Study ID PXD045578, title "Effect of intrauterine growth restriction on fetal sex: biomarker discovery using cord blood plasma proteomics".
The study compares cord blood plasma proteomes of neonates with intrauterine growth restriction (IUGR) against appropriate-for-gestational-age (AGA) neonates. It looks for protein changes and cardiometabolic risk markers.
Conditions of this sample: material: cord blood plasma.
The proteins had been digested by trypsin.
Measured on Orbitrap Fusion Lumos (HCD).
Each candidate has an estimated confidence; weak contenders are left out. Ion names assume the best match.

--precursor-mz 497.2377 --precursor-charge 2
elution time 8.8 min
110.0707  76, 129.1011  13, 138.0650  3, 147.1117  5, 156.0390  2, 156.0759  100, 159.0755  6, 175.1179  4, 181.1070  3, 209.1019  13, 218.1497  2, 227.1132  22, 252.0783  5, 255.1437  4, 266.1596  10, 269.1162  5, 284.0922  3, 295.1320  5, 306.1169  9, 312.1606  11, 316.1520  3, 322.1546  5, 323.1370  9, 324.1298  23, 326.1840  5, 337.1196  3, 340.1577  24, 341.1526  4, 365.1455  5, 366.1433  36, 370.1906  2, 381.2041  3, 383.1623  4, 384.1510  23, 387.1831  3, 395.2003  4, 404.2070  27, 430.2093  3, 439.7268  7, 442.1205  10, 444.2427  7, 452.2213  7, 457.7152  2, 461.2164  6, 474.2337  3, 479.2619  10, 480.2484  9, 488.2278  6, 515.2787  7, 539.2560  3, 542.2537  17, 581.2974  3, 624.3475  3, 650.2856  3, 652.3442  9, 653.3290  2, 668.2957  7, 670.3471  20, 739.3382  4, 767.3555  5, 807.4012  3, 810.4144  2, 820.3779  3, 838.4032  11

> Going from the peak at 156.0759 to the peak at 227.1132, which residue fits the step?
The gap equals 71.0373 and corresponds to alanine (A), which has a residue mass of 71.0371.

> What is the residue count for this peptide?
Residues: 9.

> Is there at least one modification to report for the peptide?
No, none to report.

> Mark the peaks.
m/z 156.0759: y(1)+ +H
m/z 227.1132: y(2)+ +A
m/z 326.1840: y(3)+ +V
m/z 542.2537: y(5)+ +SE
m/z 670.3471: y(6)+ +K
m/z 807.4012: y(7)+ +H
m/z 404.2070: y(7)++
m/z 439.7268: y(8)++ +A
m/z 324.1298: b(3)+ +DAH
m/z 452.2213: b(4)+ +K
m/z 539.2560: b(5)+ +S
m/z 668.2957: b(6)+ +E
m/z 767.3555: b(7)+ +V
m/z 838.4032: b(8)+ +A
m/z 138.0650: y(1)-H2O+
m/z 209.1019: y(2)-H2O+
m/z 652.3442: y(6)-H2O+
m/z 653.3290: y(6)-NH3+
m/z 395.2003: y(7)-H2O++
m/z 306.1169: b(3)-H2O+
m/z 650.2856: b(6)-H2O+
m/z 820.3779: b(8)-H2O+
m/z 159.0755: a(2)+
m/z 488.2278: precursor-H2O++
m/z 266.1596: HK internal
m/z 387.1831: SEVA internal
m/z 444.2427: KSEV internal
m/z 110.0707: imm. H

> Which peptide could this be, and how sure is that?
DAHKSEVAH (99%)

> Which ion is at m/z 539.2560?
m/z 539.2560 is identified as b(5)+, representing the first 5 residues (DAHKS), charge 1+.